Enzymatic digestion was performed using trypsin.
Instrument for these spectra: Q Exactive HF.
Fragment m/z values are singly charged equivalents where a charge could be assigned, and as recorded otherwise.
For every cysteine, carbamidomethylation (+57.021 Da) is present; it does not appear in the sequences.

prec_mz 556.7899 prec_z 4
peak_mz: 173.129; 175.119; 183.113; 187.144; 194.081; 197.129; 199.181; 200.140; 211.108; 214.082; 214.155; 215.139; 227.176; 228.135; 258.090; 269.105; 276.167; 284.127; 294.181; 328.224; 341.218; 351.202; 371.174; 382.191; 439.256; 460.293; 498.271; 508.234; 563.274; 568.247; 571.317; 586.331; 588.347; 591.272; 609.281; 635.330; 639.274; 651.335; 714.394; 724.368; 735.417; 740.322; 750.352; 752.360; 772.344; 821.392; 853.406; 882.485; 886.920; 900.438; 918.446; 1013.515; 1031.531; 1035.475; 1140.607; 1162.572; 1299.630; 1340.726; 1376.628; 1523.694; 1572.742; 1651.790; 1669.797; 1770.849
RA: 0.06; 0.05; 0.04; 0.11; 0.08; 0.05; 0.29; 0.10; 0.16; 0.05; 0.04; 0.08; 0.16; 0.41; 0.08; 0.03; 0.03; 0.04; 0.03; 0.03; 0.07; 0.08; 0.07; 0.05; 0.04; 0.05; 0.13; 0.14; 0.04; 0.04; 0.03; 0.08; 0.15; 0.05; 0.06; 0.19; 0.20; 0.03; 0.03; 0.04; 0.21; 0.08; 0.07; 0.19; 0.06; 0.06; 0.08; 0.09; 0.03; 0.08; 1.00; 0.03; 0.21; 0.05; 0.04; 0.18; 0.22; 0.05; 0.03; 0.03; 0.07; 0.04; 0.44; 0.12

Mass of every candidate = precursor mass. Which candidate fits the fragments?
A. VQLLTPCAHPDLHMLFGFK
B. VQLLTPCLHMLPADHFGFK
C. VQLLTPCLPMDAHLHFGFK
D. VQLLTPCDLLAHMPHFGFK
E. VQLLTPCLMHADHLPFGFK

B
The matched b and y ions number 8 for A, 15 for B, 10 for C, 9 for D and 10 for E.

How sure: near certain
Fragment ions: 187.144 is internal-LT-CO; 197.129 is internal-LT-H2O; 199.181 is internal-LL-CO; 200.140 is a2; 211.108 is b2-NH3; 215.139 is internal-LT; 227.176 is internal-LL; 228.135 is b2; 258.090 is internal-PC; 269.105 is internal-HM; 294.181 is y2; 328.224 is internal-LLT; 341.218 is b3; 351.202 is y3; 371.174 is internal-PCL; 382.191 is internal-LHM; 498.271 is y4; 508.234 is internal-PCLH; 568.247 is internal-PADHF; 635.330 is y5; 639.274 is internal-PCLHM; 750.352 is y6; 752.360 is internal-PCLHML; 821.392 is y7; 900.438 is y8-H2O; 918.446 is y8; 1013.515 is y9-H2O; 1031.531 is y9; 1162.572 is y10; 1299.630 is y11; 1572.742 is y13; 1651.790 is y14-H2O; 1669.797 is y14; 1770.849 is y15